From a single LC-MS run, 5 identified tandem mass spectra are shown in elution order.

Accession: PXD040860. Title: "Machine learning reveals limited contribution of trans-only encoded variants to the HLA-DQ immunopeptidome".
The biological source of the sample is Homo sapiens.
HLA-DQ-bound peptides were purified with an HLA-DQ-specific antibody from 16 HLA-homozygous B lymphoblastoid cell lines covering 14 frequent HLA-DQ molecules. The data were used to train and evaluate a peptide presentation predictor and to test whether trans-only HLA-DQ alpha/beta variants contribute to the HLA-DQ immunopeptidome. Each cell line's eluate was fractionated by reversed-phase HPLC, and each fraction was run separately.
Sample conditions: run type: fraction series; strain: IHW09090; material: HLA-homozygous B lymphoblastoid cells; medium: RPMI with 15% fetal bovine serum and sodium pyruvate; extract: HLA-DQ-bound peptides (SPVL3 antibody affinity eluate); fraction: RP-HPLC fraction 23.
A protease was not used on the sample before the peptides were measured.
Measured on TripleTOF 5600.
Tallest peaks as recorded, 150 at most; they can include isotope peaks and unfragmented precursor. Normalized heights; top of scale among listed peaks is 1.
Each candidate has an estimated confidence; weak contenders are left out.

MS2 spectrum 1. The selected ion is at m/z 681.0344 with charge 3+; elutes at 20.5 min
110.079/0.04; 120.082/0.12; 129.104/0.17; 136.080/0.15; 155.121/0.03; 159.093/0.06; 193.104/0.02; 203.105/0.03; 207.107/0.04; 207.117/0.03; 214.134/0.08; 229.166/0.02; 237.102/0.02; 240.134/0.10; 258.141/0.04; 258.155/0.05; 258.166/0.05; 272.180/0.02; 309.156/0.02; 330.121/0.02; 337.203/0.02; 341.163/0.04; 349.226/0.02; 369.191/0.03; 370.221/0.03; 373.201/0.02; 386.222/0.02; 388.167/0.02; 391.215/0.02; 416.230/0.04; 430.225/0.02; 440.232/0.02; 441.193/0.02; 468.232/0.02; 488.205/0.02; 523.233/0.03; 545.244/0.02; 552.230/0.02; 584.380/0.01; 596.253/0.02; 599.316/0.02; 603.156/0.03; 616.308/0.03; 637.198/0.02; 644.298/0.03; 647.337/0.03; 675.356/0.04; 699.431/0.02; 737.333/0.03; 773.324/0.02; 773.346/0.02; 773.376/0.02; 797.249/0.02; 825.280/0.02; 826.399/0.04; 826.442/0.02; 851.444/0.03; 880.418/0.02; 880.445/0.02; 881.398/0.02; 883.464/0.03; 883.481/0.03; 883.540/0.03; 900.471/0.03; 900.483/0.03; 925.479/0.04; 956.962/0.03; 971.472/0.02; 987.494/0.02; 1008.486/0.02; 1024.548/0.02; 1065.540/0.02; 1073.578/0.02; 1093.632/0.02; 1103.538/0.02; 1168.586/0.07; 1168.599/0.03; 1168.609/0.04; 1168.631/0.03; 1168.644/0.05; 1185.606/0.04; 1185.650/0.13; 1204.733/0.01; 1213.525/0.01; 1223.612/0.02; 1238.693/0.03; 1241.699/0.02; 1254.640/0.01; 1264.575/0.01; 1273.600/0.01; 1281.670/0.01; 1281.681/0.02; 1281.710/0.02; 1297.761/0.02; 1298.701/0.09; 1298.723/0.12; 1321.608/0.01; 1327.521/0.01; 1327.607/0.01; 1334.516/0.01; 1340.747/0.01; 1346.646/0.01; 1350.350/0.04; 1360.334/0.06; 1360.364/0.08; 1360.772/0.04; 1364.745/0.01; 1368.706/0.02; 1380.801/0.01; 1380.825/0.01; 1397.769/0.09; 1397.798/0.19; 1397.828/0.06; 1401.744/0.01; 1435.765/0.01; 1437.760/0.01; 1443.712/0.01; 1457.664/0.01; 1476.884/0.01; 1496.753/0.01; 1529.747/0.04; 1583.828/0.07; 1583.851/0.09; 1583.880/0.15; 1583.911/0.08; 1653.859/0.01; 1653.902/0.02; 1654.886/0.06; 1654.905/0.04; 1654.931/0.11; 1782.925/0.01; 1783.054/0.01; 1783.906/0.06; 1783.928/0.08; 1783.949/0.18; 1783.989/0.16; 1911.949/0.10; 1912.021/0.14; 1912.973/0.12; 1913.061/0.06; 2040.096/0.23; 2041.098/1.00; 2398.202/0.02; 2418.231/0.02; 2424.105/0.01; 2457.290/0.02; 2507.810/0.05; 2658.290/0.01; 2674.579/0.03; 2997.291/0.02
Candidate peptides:
1) KEEAWVIGSVVARAEGSPR (0.90)
Observed mass: 2040.081 Da
Matched peaks: 159.093 imm(W) | 240.134 b2-H2O | 258.141 b2 | 416.230 y4 | 441.193 b4-NH3 | 616.308 y6 | 644.298 b5 | 675.356 p-NH3+++ | 883.464 y17-H2O++ | 925.479 y9-NH3 | 1024.548 y10-NH3 | 1168.609 y12-NH3 | 1185.650 y12 | 1281.681 y13-NH3 | 1298.723 y13 | 1397.798 y14 | 1583.851 y15 | 1654.905 y16 | 1783.949 y17 | 2041.098 p

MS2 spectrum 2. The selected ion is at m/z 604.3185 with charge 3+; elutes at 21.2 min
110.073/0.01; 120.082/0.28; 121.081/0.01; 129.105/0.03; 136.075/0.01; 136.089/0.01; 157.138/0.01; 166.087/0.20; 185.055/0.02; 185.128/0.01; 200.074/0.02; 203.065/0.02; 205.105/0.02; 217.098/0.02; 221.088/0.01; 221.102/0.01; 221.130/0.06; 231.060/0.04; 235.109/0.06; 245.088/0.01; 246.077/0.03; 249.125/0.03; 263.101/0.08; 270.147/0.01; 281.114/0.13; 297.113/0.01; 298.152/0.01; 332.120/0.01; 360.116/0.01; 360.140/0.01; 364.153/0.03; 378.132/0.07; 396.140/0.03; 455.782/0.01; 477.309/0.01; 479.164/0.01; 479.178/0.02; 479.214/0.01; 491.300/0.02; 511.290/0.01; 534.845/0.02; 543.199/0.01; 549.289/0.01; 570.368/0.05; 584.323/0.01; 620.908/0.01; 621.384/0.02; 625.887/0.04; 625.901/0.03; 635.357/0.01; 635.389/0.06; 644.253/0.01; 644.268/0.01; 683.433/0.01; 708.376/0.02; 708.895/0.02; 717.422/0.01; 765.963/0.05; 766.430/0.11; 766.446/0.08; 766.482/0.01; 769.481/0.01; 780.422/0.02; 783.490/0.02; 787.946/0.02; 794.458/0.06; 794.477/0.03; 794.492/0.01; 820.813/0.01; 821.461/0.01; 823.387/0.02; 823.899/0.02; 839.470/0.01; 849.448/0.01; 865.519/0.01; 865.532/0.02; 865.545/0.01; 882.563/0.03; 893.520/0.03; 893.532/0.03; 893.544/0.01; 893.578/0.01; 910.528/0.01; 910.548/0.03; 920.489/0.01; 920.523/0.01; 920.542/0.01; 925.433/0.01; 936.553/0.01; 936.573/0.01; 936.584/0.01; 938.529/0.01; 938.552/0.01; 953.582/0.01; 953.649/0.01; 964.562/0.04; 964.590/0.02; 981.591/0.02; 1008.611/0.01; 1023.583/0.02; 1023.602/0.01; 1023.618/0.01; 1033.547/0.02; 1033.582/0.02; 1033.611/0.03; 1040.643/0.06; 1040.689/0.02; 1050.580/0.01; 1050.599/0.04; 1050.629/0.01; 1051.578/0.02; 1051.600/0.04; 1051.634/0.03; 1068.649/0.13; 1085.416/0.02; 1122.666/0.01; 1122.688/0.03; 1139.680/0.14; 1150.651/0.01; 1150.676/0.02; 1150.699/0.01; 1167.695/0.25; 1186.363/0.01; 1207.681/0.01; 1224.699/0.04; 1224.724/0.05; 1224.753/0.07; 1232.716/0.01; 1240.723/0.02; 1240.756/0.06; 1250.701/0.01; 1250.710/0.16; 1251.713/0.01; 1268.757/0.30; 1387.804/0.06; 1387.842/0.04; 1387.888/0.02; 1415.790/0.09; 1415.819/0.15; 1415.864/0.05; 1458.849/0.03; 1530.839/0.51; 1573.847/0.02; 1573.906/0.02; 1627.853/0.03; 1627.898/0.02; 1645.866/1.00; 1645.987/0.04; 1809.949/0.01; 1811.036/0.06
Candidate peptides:
1) IASRVRGAVASVTFDDF (0.90)
Observed mass: 1809.934 Da
Matched peaks: 120.082 imm(F) | 166.087 y1 | 185.128 b2 | 203.065 internal-DD-CO | 221.130 internal-TF-CO | 231.060 internal-DD | 249.125 internal-TF | 263.101 y2-H2O | 281.114 y2 | 364.153 internal-TFD | 378.132 y3-H2O | 396.140 y3 | 455.782 b9++ | 479.178 internal-TFDD | 491.300 b10++ | 543.199 y4 | 644.253 y5 | 683.433 b6 | 794.458 b8-NH3 | 849.448 y16++ | 882.563 a9 | 893.532 b9-NH3 | 910.548 b9 | 964.562 b10-NH3 | 981.591 b10 | 1050.599 b11-H2O | 1051.600 b11-NH3 | 1150.676 b12-NH3 | 1167.695 b12 | 1240.756 a13 | 1250.710 b13-H2O | 1251.713 b13-H2O 13C | 1268.757 b13 | 1415.819 b14 | 1530.839 b15 | 1627.853 b16-H2O | 1645.866 b16

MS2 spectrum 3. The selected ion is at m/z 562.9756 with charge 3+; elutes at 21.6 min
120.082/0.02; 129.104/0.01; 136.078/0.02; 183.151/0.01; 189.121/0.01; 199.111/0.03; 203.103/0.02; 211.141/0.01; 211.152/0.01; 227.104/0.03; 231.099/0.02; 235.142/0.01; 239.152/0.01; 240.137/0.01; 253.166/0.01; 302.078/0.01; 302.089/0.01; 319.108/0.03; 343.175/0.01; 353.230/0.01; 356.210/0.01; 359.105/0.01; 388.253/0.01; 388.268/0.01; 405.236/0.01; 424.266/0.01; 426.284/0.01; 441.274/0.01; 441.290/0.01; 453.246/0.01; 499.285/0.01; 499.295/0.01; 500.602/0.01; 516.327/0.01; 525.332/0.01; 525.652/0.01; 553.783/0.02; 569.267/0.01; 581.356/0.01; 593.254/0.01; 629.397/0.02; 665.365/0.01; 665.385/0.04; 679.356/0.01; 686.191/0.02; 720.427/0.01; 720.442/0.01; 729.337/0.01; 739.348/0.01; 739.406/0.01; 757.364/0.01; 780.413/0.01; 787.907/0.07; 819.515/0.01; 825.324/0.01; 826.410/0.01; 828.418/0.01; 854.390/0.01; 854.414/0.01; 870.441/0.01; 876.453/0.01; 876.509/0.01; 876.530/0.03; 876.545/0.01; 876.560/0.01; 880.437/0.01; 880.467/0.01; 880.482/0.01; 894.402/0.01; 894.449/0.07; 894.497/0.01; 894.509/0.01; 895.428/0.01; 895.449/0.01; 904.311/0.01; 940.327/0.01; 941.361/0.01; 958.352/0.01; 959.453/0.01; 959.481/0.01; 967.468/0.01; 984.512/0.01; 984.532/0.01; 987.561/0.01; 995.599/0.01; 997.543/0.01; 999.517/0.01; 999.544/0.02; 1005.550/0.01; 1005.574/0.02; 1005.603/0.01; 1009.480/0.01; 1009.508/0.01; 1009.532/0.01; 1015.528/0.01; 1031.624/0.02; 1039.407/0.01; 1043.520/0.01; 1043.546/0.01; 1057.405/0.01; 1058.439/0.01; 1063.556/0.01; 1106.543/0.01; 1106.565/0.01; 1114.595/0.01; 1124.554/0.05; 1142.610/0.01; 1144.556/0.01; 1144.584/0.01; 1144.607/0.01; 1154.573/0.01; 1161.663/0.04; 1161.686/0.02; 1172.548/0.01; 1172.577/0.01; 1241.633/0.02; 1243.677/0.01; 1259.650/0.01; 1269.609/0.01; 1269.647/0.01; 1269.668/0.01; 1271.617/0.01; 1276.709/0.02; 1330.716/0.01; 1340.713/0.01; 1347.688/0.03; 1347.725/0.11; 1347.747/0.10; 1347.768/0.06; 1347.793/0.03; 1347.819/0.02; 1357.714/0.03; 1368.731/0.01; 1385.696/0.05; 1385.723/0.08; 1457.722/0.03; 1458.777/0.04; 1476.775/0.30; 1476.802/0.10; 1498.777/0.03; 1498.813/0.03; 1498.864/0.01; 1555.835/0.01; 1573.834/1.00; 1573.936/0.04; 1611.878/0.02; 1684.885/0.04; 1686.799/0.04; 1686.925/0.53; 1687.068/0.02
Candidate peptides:
1) IPEADREGVIRYVIG (0.99)
Observed mass: 1685.905 Da
Matched peaks: 136.078 imm(Y) | 183.151 a2 | 189.121 y2 | 211.141 b2 | 227.104 internal-PE | 343.175 internal-ADR | 426.284 internal-GVIR | 569.267 internal-PEADR | 665.365 y12-H2O++ | 720.442 y6 | 819.515 y7 | 876.530 y8 | 967.468 b9 | 987.561 y9-H2O | 1005.574 y9 | 1063.556 b10-NH3 | 1161.663 y10 | 1259.650 y11-NH3 | 1276.709 y11 | 1330.716 y12-NH3 | 1347.747 y12 | 1458.777 y13-H2O | 1476.775 y13 | 1498.813 b13 | 1555.835 y14-H2O | 1573.834 y14 | 1611.878 b14 | 1686.925 p

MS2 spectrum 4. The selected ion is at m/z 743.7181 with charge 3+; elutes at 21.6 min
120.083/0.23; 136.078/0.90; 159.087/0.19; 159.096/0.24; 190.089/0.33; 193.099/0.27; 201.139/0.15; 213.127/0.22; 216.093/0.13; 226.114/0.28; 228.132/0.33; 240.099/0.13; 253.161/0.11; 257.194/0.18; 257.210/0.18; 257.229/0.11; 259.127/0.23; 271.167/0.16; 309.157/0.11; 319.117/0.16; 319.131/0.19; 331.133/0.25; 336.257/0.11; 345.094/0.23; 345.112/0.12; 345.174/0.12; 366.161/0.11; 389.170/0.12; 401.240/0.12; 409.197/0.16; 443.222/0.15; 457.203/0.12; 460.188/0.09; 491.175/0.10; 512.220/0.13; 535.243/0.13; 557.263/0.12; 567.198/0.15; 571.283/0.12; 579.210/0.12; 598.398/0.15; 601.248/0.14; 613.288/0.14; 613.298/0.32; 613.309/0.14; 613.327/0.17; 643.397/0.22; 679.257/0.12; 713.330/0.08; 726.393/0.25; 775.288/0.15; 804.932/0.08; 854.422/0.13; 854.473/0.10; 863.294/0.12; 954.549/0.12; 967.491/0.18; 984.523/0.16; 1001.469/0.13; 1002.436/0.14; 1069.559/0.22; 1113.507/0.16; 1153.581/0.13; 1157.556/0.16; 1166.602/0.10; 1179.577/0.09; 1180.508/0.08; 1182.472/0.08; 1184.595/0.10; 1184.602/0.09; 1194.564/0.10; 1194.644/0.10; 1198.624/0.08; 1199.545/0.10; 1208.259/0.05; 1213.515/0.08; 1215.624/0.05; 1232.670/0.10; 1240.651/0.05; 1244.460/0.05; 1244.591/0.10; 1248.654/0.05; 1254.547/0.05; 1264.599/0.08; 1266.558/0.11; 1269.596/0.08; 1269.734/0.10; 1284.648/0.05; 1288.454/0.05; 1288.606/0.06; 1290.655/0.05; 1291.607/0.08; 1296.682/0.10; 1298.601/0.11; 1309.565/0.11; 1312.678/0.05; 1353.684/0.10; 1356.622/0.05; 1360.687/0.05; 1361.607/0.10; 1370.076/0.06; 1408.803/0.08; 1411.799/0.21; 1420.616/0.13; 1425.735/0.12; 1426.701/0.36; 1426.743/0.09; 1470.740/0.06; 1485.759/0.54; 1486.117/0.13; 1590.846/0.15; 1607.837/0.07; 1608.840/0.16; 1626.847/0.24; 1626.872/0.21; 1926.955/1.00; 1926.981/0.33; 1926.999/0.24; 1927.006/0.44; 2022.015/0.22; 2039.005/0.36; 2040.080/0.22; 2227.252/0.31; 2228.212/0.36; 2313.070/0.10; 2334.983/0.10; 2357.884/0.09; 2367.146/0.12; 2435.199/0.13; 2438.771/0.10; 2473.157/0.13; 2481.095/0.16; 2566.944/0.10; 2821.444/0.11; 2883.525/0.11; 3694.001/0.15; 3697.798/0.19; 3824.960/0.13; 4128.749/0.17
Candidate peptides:
1) AEQQRLKSQDLELSWNLNG (0.99)
Observed mass: 2228.132 Da
Matched peaks: 457.203 b4 | 613.309 b5 | 726.393 b6 | 804.932 b14-H2O++ | 854.473 b7 | 1069.559 b9 | 1166.602 b10-H2O | 1184.595 b10 | 1288.606 y11 | 1426.701 b12 | 1485.759 y13-H2O | 1608.840 b14-H2O | 1626.847 b14 | 1926.955 b16 | 2022.015 b17-H2O | 2040.080 b17

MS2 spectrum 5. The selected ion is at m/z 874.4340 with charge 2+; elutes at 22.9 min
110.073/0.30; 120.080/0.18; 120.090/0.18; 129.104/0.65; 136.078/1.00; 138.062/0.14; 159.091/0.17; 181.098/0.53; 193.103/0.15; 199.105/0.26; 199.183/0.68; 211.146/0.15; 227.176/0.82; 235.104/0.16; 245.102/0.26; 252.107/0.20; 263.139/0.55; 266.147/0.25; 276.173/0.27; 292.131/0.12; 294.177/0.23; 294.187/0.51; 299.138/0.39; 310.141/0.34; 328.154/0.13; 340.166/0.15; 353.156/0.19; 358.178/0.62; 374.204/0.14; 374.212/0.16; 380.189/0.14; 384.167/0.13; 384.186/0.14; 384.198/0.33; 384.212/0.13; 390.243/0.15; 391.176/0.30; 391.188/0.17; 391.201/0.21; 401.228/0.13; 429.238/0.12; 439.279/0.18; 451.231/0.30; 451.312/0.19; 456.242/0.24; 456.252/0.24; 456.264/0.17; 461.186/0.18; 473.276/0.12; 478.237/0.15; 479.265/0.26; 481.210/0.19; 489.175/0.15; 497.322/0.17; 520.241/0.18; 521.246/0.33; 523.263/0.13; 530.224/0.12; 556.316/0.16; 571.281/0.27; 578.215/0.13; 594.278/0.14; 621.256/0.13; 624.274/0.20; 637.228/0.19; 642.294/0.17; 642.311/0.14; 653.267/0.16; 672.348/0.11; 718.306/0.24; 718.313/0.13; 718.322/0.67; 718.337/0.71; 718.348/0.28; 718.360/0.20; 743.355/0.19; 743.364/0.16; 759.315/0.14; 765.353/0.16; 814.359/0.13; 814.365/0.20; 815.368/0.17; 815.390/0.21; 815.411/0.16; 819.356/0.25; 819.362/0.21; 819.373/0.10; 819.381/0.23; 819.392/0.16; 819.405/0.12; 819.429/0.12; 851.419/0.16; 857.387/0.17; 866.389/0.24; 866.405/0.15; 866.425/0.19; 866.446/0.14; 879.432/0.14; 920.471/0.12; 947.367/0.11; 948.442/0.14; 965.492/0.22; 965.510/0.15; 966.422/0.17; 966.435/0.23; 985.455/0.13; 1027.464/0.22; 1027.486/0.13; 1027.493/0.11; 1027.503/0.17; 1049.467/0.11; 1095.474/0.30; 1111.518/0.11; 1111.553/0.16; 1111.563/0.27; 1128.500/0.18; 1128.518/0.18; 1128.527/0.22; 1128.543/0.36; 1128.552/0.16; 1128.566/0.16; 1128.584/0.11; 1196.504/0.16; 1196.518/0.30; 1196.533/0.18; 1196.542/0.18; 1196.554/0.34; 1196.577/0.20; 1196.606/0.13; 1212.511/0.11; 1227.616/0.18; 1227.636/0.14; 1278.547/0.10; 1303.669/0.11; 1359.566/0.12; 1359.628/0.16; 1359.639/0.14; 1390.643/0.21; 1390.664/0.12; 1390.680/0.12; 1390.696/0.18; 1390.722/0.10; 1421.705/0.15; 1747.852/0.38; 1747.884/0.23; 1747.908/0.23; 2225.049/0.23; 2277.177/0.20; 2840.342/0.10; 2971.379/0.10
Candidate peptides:
1) M(ox)PIYVTGITNHQNPF (0.99)
Observed mass: 1746.853 Da
Matched peaks: 110.073 imm(H) | 120.080 imm(F) | 136.078 imm(Y) | 181.098 b2-CH4SO | 263.139 y2 | 340.166 b3-H2O | 358.178 b3 | 521.246 b4 | 556.316 b5-CH4SO | 642.294 y5 | 743.364 b13++ | 857.387 y7 | 1027.503 y9 | 1111.518 y10-NH3 | 1128.543 y10 | 1227.616 y11 | 1390.696 y12 | 1747.852 p